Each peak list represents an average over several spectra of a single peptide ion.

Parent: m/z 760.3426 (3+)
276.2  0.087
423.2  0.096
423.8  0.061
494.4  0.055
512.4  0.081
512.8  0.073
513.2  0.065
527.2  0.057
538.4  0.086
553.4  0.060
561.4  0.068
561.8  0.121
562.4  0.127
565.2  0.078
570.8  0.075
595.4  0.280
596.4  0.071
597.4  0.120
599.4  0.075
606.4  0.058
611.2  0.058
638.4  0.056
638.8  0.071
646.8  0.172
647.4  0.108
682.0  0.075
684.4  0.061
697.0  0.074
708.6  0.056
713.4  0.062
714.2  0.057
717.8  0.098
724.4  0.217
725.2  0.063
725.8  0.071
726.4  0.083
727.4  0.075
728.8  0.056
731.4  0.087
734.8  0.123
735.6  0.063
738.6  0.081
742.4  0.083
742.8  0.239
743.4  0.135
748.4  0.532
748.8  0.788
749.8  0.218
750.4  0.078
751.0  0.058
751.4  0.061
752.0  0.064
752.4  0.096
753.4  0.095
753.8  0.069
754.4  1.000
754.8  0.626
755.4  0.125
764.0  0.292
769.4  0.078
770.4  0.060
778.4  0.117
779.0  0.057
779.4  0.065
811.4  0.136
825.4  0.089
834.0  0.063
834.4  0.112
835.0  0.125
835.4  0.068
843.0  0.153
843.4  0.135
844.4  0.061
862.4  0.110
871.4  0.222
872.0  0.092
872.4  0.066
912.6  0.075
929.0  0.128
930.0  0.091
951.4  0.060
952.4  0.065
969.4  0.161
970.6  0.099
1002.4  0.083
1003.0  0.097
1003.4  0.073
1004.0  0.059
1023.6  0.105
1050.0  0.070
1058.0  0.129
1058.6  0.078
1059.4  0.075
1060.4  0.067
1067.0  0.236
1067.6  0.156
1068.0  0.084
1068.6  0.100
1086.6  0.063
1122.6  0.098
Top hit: HPEC(+57.02)LESVAVSTGTSEGDFEK
Conf.: 99%
PTMs: carbamidomethylation on C4; Elemental formula: C95H147N25O38S; Share of listed intensity explained: 35%; Order not shown by the fragments: H1-A9, S11-T12
Annotated peaks:
mz,ion
276.2,y(2)
423.2,y(3)
538.4,y(4)
595.4,y(5)
724.4,y(6)
811.4,y(7)
969.4,y(9)
1023.6,b(9)
512.4,b(9) 2+
1122.6,b(10)
561.8,b(10) 2+
684.4,b(13) 2+
734.8,b(14) 2+
778.4,b(15) 2+
843.0,b(16) 2+
871.4,b(17) 2+
929.0,b(18) 2+
1002.4,b(19) 2+
1067.0,b(20) 2+
748.4,b(6)-H2O or y(15)-H2O 2+
754.4,precursor-H2O 3+
596.4,y(5) M+1
970.6,y(9) M+1

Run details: The sample comes from Danio rerio. MS2 fragmentation method: CID. Fragments were measured at unit resolution, so match them within 0.5 m/z.